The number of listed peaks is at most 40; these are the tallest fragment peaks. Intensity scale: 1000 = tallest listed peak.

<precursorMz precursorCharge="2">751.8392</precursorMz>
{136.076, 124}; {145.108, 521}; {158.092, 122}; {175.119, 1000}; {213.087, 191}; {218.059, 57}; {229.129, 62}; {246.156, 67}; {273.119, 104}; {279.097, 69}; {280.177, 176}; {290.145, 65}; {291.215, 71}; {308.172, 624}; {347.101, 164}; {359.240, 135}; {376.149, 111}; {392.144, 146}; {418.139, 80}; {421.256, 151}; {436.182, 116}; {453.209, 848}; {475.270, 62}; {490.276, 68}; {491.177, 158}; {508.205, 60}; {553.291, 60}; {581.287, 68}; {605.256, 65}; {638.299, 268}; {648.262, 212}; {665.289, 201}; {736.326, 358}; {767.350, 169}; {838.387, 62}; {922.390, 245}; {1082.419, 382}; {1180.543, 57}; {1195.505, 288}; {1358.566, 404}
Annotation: 175.119 = y(1) | 290.145 = y(2) | 453.209 = y(3) | 665.289 = y(5) | 736.326 = y(6) | 922.390 = y(8) | 1082.419 = y(9) | 1195.505 = y(10) | 308.172 = b(1) | 421.256 = b(2) | 581.287 = b(3) | 767.350 = b(5) | 838.387 = b(6) | 158.092 = y(1)-NH3 | 273.119 = y(2)-NH3 | 436.182 = y(3)-NH3 | 648.262 = y(5)-NH3 | 280.177 = a(1) | 553.291 = a(3) | 213.087 = int(PD) | 218.059 = int(C(+57.02)G) | 279.097 = int(DY) | 347.101 = int(C(+57.02)GE) | 376.149 = int(PDY) | 418.139 = int(C(+57.02)GEA) | 491.177 = int(PDYD) | 136.076 = imm Y | 145.108 = whole tag
Best hit: (+144.10)-YIC(+57.02)GEAPDYDR (0.99)
Chemical formula: C62[13C]3H95N16[15N]O22S
Monoisotopic mass: 1501.6629 Da
Precursor error: +0.6 ppm
Cleavages seen: 8 of 10
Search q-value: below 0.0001
Taxon: Mus musculus
Residues whose order the peaks leave open: G4-E5, P7-D8

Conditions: The specimen is from Mus musculus. Sample conditions: material: sperm; itraq mix: Cmtm4 knockout and wild type. The enzyme used for digestion was trypsin. Spectrometer: Q Exactive.